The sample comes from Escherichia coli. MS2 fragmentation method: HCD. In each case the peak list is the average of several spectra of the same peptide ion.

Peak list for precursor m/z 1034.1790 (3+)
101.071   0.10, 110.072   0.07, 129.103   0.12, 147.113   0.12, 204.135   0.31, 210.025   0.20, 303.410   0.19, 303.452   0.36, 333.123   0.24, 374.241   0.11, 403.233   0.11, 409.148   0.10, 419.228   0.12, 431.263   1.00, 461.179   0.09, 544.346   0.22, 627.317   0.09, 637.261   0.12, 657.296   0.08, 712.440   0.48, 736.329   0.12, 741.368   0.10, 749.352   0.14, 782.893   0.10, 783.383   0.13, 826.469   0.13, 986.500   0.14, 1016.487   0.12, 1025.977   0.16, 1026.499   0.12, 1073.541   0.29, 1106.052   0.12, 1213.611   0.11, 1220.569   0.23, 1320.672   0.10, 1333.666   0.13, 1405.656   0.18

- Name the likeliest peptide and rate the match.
  M[+15.9949]GQQTLLLTHNIDTLGQM[+15.9949]SC[+57.0215]NPAIGGIGK (99%)

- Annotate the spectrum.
  Q immonium 101.071 | H immonium 110.072 | y1-H2O 129.103 | y1 147.113 | y2 204.135 | b3 333.123 | y4 374.241 | y5 431.263 | b4 461.179 | y6 544.346 | b11²⁺ 627.317 | b6-H2O 657.296 | y8 712.440 | b13²⁺ 741.368 | b14-H2O²⁺ 782.893 | b14-NH3²⁺ 783.383 | y9 826.469 | y10 986.500 | y11 1073.541 | y23²⁺ 1213.611 | y12 1220.569 | y25²⁺ 1320.672 | y14 1405.656

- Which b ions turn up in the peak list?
  b3, b4, b11 and b13.

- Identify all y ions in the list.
  y1, y2, y4, y5, y6, y8, y9, y10, y11, y12, y14, y23 and y25.

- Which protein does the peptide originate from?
  tRNA uridine 5-carboxymethylaminomethyl modification enzyme MnmG (mnmG, P0A6U3), residues 28 to 56.

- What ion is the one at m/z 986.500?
  Assignment for m/z 986.500: y10, i.e. the last 10 residues (CNPAIGGIGK), charge 1+.